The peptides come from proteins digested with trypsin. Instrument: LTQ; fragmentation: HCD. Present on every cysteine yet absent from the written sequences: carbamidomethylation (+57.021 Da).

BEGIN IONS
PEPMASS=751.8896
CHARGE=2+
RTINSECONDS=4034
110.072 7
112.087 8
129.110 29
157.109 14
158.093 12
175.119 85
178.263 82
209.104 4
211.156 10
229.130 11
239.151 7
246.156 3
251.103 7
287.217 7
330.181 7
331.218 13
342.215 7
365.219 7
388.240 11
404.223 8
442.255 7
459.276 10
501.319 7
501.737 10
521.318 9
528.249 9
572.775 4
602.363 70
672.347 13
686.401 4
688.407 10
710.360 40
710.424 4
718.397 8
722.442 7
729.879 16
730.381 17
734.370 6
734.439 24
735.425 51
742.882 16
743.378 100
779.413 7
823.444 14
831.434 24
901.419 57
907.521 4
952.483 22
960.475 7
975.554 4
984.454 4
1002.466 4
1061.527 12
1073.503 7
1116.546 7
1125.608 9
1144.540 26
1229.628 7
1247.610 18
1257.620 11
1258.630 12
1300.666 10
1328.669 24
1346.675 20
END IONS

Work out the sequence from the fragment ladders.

With a charge of 2+, the precursor at m/z 751.8896 amounts to 1501.765 Da as a neutral molecule.

y-ion series, C-terminus onward, starting at 19.018 (water plus a proton):
y1 175.119: +156.101 = R
y2 246.156: +71.037 = A
y ion 501.319: +255.163 = a gap (could be R + V, in either order)
y ion 602.363: +101.044 = T
y ion 831.434: +229.071 = a gap (could be D + N, in either order)
y ion 960.475: +129.041 = E
y ion 1061.527: +101.052 = T
y ion 1247.610: +186.083 = W
y ion 1346.675: +99.065 = V
Subtracting the last y ion from MH+: 156.10 = R

Beginning at a proton (1.007), read the b ions from the N-terminus:
b ion 442.255: +441.248 = an unread stretch
b ion 672.347: +230.092 = a gap (could be E + T, or M + V, in either order)
b ion 901.419: +229.072 = a gap (could be D + N, in either order)
b ion 1002.466: +101.047 = T
b ion 1073.503: +71.037 = A
b ion 1144.540: +71.037 = A
b ion 1257.620: +113.080 = L/I
b ion 1328.669: +71.049 = A
How far from the last b ion to MH+ minus water? 156.09 = R

What the steps support is RVWTE[gap 229.072]TAALAR; they leave the rest open. Leu and Ile weigh the same, so both are written L.

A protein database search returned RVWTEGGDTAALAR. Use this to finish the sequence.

229.072 = GGD (calculated 229.070)
Peptide mass: 1501.764 Da (calculated).

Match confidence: high
Interpreted peaks:
y1	175.12
y2	246.16
y5	501.32
y6	602.36
y9	831.43
y10	960.48
y11	1061.53
y12	1247.61
y13	1346.68
b3	442.26
b5	672.35
b8	901.42
b9	1002.47
b9^2+	501.74
b10	1073.50
b11	1144.54
b11^2+	572.78
b12	1257.62
b13	1328.67
y1-H2O	157.11
y1-NH3	158.09
y2-NH3	229.13
y3-NH3	342.22
b2-NH3	239.15
b9-H2O	984.45
b10-H2O^2+	528.25
a11	1116.55
a12	1229.63
a13	1300.67
precursor-H2O^2+	742.88
precursor-NH3^2+	743.38
R-NH3 immonium	112.09
b12 isotope	1258.63